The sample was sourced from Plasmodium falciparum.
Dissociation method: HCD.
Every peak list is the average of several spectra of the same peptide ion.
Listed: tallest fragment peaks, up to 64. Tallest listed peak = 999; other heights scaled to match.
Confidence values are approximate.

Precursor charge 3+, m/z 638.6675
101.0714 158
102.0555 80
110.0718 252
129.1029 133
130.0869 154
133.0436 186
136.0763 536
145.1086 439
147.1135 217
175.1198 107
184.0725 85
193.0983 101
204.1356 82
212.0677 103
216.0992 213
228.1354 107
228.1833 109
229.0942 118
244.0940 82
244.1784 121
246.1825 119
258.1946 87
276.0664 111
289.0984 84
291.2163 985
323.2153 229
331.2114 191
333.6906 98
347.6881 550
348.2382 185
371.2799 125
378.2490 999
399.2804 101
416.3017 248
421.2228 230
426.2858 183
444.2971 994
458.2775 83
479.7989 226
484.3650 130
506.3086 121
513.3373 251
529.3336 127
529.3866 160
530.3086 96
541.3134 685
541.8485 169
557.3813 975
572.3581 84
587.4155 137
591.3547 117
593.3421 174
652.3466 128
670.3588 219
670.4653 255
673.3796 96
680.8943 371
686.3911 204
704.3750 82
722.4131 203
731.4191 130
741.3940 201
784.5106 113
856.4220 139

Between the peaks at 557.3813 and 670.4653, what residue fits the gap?
Gap 113.0840: leucine or isoleucine (L/I), residue mass 113.0841.

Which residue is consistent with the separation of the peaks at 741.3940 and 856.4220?
Observed difference: 115.0280. Matching residue: aspartate (D). Residue mass: 115.0269.

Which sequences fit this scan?
(+144.10)-VSLLLNNC(+57.02)DAEYSK(+144.10) - 0.99

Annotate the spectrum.
- 102.0555: Imm-E
- 133.0436: Imm-C(cam)
- 136.0763: Imm-Y
- 145.1086: intact tag
- 228.1354: int LN
- 229.0942: int NN
- 244.1784: b1
- 276.0664: int C(+57.02)D
- 291.2163: y1
- 331.2114: b2
- 378.2490: y2
- 416.3017: a3
- 426.2858: b3-H2O
- 444.2971: b3
- 529.3866: a4
- 541.3134: y3
- 557.3813: b4
- 652.3466: y4-H2O
- 670.3588: y4
- 670.4653: b5
- 741.3940: y5
- 784.5106: b6
- 856.4220: y6

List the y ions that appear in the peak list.
y1, y2, y3, y4, y5 and y6.

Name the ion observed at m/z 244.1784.
The peak at m/z 244.1784 is b1: the first residue (V), charge 1+.